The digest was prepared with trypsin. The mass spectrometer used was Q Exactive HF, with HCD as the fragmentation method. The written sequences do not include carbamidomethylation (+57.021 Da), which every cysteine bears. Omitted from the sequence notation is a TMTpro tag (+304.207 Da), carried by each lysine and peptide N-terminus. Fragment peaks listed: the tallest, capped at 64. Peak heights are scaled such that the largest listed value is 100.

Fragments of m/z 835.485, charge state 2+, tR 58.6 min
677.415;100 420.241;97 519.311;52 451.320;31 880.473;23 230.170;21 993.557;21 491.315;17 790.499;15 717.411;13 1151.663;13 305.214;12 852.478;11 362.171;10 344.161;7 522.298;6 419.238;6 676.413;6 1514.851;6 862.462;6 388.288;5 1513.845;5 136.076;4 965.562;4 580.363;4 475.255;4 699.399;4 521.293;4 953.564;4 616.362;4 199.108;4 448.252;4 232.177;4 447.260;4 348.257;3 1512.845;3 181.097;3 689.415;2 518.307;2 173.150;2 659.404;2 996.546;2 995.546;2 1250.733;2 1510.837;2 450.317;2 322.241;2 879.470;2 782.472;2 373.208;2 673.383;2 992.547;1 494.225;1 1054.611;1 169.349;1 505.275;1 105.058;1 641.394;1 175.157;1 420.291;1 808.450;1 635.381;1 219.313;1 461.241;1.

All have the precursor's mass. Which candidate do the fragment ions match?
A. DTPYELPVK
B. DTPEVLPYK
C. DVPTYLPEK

The answer is DVPTYLPEK, option C.

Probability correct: 0.99
Interpreted peaks: y(3) = 677.415; b(1) = 420.241; b(2) = 519.311; y(1) = 451.320; b(5) = 880.473; b(6) = 993.557; a(2) = 491.315; y(4) = 790.499; b(4) = 717.411; y(7) = 1151.663; tag ion = 305.214; a(5) = 852.478; internal PTY = 362.171; internal PTY-H2O = 344.161; b(5)-H2O = 862.462; Y immonium = 136.076; a(6) = 965.562; y(2) = 580.363; internal PTYL = 475.255; b(4)-H2O = 699.399; y(5) = 953.564; b(3) = 616.362; internal PT = 199.108; internal PT-H2O = 181.097; a(4) = 689.415; y(3)-H2O = 659.404; y(8) = 1250.733; y(6) = 1054.611; internal VPTY = 461.241